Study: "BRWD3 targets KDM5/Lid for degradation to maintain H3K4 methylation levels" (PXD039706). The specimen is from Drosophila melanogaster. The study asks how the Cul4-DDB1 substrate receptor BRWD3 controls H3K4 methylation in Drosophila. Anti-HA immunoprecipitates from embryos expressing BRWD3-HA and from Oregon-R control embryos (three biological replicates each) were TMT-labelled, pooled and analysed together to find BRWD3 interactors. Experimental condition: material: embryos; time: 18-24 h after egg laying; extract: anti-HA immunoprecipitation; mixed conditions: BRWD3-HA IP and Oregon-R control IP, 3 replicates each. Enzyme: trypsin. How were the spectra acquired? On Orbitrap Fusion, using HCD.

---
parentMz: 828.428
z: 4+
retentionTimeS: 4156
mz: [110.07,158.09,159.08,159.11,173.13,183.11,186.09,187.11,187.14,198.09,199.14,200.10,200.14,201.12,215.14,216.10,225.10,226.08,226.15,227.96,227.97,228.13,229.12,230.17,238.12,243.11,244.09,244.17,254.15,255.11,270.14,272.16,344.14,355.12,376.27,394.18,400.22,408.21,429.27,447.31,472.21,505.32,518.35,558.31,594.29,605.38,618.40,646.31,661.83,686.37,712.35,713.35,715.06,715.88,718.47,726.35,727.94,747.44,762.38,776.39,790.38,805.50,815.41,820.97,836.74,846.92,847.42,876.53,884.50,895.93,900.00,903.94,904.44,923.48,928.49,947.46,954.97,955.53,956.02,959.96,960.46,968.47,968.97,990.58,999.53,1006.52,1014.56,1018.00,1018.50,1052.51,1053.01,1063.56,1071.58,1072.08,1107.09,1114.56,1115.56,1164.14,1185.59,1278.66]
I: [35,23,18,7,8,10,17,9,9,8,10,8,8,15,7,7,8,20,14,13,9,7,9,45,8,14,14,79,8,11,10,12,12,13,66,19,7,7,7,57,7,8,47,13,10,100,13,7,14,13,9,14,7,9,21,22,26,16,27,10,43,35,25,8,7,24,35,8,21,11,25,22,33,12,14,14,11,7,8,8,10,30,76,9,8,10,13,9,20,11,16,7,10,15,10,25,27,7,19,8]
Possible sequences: {"(+229.16)-QAEQELADAHEQLNEVSAQNASISAAK(+229.16)": "almost certain, 99%"}
Molecular formula: C133[13C]8H230N38[15N]2O51
Monoisotopic mass: 3309.6843 Da
Precursor neutral mass: 3309.683 Da
Peak annotations: 605.38 y4 | 376.27 y1 | 447.31 y2 | 518.35 y3 | 230.17 cleaved tag | 790.38 b12^2+ | 847.42 b13^2+ M+1 | 805.50 y6 | 110.07 immonium H | 904.44 b14^2+ M+1 | 968.47 b15^2+ | 1115.56 b8 M+1 | 815.41 b5 | 1114.56 b8 | 846.92 b13^2+ | 903.94 b14^2+ | 726.35 b11^2+ | 718.47 y5 | 1018.50 b16^2+ M+1 | 1185.59 b9 | 1053.01 b17-18^2+ M+1 | 928.49 b6 | 661.83 b10^2+ | 558.31 b3 | 686.37 b4 | 272.16 ASI internal | 1052.51 b17-18^2+ | 960.46 b15-17^2+ M+1 | 1018.00 b16^2+ | 990.58 y8 | 999.53 b7 | 254.15 ASI-18 internal | 876.53 y7 | 959.96 b15-17^2+ | 1063.56 y18^2+ | 429.27 b2